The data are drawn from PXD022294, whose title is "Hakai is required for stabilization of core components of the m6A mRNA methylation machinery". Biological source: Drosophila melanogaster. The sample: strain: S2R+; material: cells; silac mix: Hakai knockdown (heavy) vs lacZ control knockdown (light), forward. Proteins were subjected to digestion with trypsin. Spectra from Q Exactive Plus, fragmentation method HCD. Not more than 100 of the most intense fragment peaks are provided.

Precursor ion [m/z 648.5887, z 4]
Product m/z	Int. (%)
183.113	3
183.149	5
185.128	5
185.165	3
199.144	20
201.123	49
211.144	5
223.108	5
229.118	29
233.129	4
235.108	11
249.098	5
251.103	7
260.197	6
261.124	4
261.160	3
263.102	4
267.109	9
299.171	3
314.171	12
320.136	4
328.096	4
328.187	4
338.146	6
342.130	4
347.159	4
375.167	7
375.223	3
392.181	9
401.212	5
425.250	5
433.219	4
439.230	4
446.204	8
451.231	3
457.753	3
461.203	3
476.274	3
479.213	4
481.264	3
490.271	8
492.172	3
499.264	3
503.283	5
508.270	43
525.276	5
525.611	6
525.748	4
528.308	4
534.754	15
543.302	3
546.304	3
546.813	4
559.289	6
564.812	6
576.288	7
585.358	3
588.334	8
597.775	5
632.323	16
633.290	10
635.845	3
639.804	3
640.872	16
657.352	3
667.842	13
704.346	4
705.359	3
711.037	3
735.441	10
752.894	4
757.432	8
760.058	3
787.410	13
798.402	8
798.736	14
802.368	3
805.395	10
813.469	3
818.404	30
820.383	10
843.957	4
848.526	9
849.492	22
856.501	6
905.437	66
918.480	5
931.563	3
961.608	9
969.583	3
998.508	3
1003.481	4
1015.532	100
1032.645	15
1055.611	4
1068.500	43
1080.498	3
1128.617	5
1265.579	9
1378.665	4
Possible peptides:
- VVDFNDSKIPYNALPLTQHYTR [very strong, 99%]
PTMs: none
Calculated mass: 2590.3180 Da
Mass error: +3.0 ppm
Explained intensity: 41%
Backbone bonds with an ion: 13 of 21
Neutral mass: 2590.326 Da
Order taken from the database: N5-K8, P10-Y11, N12-A13, Y20-R22
Ions assigned:
1015.532 → y8+
905.437 → b8+
508.270 → y8++
199.144 → b2+
798.736 → y20+++ iso1
787.410 → y13++
314.171 → b3+
805.395 → y6+
798.402 → y20+++
446.204 → PYNA internal
375.167 → PYN internal
576.288 → y4+
564.812 → y9++
559.289 → PYNAL internal
525.611 → y13+++ iso1
918.480 → y7+
525.276 → y13+++
1128.617 → y9+
704.346 → y5+
439.230 → y3+
843.957 → y14++
451.231 → y7-NH3++
499.264 → y8-H2O++
657.352 → y11++
998.508 → y8-NH3+
492.172 → DFND internal
299.171 → NAL internal
760.058 → y19+++
711.037 → y18+++